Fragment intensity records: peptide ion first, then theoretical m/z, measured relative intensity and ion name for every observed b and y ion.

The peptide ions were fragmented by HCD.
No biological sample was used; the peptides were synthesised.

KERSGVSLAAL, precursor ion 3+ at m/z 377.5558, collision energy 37
132.102 100 y1
203.139 21 y2
279.653 1 b5(2+)
329.188 7 b6(2+)
372.704 22 b7(2+)
414.246 3 b3
429.246 11 b8(2+)
464.764 2 b9(2+)
501.278 3 b4
558.299 6 b5
630.382 5 y7
657.368 14 b6
717.414 3 y8
744.400 29 b7
857.484 19 b8
928.521 7 b9

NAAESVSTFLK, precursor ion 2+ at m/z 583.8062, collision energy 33
147.113 19 y1
186.087 93 b2
257.124 40 b3
260.197 20 y2
386.167 4 b4
407.265 22 y3
508.313 18 y4
595.345 54 y5
659.299 1 b7
694.413 22 y6
781.445 78 y7
910.488 80 y8
981.525 100 y9
1052.562 9 y10

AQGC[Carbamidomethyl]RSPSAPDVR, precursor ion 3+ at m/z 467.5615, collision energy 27
175.119 2 y1
200.103 13 b2
243.637 10 y4(2+)
257.124 1 b3
274.187 45 y2
279.156 1 y5(2+)
287.132 1 b5(2+)
330.648 1 b6(2+)
371.198 1 y7(2+)
389.214 2 y3
422.690 2 b8(2+)
458.209 1 b9(2+)
486.267 16 y4
492.765 1 y9(2+)
557.304 4 y5
564.249 1 b11(2+)
572.780 4 y10(2+)
601.291 100 y11(2+)
644.336 4 y6
660.288 2 b6
665.320 5 y12(2+)
741.389 3 y7
828.421 1 y8
844.373 2 b8
915.410 3 b9

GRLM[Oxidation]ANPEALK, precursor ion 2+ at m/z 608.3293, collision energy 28
147.113 62 y1
214.130 5 b2
260.197 49 y2
330.168 9 b6(2+)
331.234 41 y3
378.695 16 b7(2+)
443.216 45 b8(2+)
474.249 3 b4
478.735 42 b9(2+)
501.768 2 y9(2+)
535.277 12 b10(2+)
545.286 5 b5
557.329 24 y5
659.329 64 b6
671.372 5 y6
742.409 5 y7
885.425 44 b8
889.445 3 y8
956.462 100 b9
1002.529 6 y9
1069.546 60 b10

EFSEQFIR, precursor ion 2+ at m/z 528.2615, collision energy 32
175.119 45 y1
277.118 9 b2
282.169 2 y4(2+)
288.203 27 y2
346.690 1 y5(2+)
364.150 1 b3
390.206 2 y6(2+)
435.271 59 y3
463.740 1 y7(2+)
563.330 69 y4
621.251 1 b5
692.373 30 y5
779.405 100 y6
926.473 5 y7

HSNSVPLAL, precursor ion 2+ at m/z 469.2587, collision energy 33
132.102 44 y1
203.139 35 y2
213.590 1 b4(2+)
225.098 15 b2
263.124 19 b5(2+)
311.651 21 b6(2+)
316.223 2 y3
339.141 9 b3
368.193 1 b7(2+)
403.711 1 b8(2+)
413.276 13 y4
426.173 34 b4
525.242 100 b5
622.294 3 b6
735.378 27 b7
806.416 7 b8

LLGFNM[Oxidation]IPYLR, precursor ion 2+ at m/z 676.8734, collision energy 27
175.119 11 y1
227.175 25 b2
284.197 15 b3
288.203 4 y2
404.723 1 y6(2+)
431.265 2 b4
451.266 4 y3
461.744 12 y7(2+)
535.279 7 y8(2+)
545.308 2 b5
548.319 100 y4
563.789 15 y9(2+)
620.331 20 y10(2+)
661.403 22 y5
692.344 7 b6
805.428 7 b7
808.439 13 y6
902.480 1 b8
922.482 35 y7
1065.544 1 b9
1069.550 8 y8
1126.571 68 y9
1178.628 1 b10
1239.655 2 y10

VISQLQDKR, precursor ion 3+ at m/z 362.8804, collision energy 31
175.119 30 y1
213.160 12 b2
303.214 99 y2
330.195 18 y5(2+)
394.225 9 y6(2+)
418.241 21 y3
437.741 74 y7(2+)
494.283 14 y8(2+)
546.299 53 y4
659.383 100 y5
787.442 12 y6
874.474 22 y7

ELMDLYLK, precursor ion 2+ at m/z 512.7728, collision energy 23
147.113 27 y1
243.134 23 b2
260.197 41 y2
374.174 1 b3
391.709 69 y6(2+)
423.260 68 y3
448.252 5 y7(2+)
489.201 1 b4
536.344 37 y4
602.285 1 b5
651.371 100 y5
765.349 1 b6
782.412 90 y6
878.433 1 b7
895.496 3 y7

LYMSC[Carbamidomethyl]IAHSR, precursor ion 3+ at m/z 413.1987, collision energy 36
175.119 26 y1
200.109 5 y3(2+)
235.627 4 y4(2+)
262.151 27 y2
277.155 7 b2
292.169 3 y5(2+)
372.185 9 y6(2+)
399.210 36 y3
415.701 8 y7(2+)
470.247 100 y4
481.221 3 y8(2+)
583.331 57 y5
743.362 34 y6
830.394 72 y7
961.434 8 y8

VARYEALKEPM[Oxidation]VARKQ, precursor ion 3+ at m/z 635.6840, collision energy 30
147.076 19 y1
275.171 3 y2
374.710 2 y6(2+)
423.237 100 y7(2+)
466.272 2 b8(2+)
487.758 4 y8(2+)
502.310 10 y4
530.793 52 b9(2+)
551.805 5 y9(2+)
579.319 6 b10(2+)
601.378 12 y5
608.348 8 y10(2+)
619.320 6 b5
690.357 11 b6
702.371 2 b12(2+)
748.413 5 y6
803.441 35 b7
845.466 42 y7
879.988 2 b15(2+)
931.536 20 b8
974.509 6 y8
1060.579 32 b9

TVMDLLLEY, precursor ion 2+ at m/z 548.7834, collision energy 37
182.081 100 y1
201.123 26 b2
332.164 5 b3
447.191 16 b4
560.275 13 b5
673.359 7 b6